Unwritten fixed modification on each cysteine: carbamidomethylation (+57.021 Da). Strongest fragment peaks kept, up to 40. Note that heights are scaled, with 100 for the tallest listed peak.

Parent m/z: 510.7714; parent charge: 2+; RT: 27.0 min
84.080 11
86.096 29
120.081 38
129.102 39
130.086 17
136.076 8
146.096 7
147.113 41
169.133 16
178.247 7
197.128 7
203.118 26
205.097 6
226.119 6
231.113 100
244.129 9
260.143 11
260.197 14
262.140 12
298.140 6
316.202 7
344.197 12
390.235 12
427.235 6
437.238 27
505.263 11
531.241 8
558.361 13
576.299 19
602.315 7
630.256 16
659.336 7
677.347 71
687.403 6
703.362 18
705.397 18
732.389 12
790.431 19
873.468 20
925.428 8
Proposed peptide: not identified

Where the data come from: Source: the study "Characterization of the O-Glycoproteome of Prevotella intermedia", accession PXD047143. The sample analysed here came from Prevotella intermedia ATCC 25611 = DSM 20706. Recorded for this sample: strain: ATCC 25611. Digestion was done with trypsin. Instrument | Orbitrap Fusion Lumos.